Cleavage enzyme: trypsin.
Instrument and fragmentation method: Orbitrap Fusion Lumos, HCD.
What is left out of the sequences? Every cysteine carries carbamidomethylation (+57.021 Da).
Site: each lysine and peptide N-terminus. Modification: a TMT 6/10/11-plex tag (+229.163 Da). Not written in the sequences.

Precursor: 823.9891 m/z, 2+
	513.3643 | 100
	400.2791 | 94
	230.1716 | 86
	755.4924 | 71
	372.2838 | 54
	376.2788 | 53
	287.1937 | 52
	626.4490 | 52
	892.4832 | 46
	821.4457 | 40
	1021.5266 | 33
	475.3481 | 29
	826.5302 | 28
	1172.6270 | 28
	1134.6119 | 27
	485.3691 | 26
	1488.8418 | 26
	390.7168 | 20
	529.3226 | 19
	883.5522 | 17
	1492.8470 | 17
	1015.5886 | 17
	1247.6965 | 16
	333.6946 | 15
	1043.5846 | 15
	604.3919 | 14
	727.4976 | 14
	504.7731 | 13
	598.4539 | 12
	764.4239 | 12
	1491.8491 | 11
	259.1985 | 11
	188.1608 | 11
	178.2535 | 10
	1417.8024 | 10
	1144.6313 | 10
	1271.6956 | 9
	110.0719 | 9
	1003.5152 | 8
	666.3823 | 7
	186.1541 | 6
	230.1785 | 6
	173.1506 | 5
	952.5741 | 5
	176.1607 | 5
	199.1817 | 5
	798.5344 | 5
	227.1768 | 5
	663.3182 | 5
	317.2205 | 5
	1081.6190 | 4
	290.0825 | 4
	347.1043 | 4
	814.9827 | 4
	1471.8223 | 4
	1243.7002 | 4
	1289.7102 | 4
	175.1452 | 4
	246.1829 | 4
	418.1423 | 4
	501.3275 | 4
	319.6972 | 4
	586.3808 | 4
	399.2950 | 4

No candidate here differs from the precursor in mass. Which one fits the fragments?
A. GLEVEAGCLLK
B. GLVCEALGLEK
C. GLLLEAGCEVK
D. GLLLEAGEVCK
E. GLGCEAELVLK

C fits best.

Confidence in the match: high
Interpreted peaks: 513.3643: b3, 400.2791: b2, 230.1716: tag ion, 755.4924: b5, 372.2838: a2, 376.2788: y1, 287.1937: b1, 626.4490: b4, 892.4832: y6, 821.4457: y5, 1021.5266: y7, 475.3481: y2, 826.5302: b6, 1172.6270: b9, 1134.6119: y8, 485.3691: a3, 883.5522: b7, 1015.5886: a8, 1247.6965: y9, 1043.5846: b8, 604.3919: y3, 727.4976: a5, 598.4539: a4, 764.4239: y4, 259.1985: a1, 1144.6313: a9, 1271.6956: b10, 1003.5152: y7-H2O, 199.1817: int LL-CO, 798.5344: a6, 227.1768: int LL, 290.0825: int CE, 347.1043: int GCE, 814.9827: p-H2O 2+, 1243.7002: a10, 418.1423: int EAGC, 586.3808: y3-H2O